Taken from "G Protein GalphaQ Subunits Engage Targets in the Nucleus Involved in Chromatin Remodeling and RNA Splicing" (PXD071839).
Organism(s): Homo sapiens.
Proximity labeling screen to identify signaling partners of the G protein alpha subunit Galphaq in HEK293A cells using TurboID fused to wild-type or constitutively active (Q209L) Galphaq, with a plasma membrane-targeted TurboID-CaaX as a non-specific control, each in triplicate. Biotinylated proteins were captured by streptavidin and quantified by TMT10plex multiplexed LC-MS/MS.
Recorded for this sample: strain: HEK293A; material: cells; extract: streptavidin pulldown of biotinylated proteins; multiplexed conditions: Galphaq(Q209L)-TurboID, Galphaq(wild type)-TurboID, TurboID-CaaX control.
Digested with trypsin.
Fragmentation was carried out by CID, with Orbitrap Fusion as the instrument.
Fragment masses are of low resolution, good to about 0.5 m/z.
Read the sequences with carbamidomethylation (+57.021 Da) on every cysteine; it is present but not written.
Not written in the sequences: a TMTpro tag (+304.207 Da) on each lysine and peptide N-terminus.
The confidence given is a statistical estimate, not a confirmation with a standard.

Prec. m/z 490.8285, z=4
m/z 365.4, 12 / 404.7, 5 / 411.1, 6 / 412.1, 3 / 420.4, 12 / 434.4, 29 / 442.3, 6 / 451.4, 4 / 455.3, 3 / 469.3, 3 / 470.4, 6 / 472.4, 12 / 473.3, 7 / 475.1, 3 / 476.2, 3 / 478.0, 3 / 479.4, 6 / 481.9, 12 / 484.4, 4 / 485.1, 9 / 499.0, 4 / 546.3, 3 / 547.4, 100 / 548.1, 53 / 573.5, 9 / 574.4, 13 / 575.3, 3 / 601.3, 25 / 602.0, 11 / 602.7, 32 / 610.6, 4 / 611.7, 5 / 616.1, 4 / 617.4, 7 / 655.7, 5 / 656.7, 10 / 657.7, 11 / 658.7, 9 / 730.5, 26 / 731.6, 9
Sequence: VVNLHPLKK
Confidence: 99%
Modifications: only the fixed ones | Chemical formula: C73[13C]21H161N17[15N]6O20 | Precursor error: +1.7 ppm | Share of listed intensity explained: 36% | Bond coverage: 4 of 8 | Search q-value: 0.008 | Protein match: General transcription factor 3C polypeptide 1 (GTF3C1, Q12789) | Protein positions: 522-530 | Neutral mass: 1959.285 Da | Stretches of unproven order: V1-N3, P6-K8
Peaks accounted for:
451.4  y1
547.4  y4 2+
616.1  y5 2+
617.4  b3
730.5  b4
434.4  b5 2+
731.6  b4 13C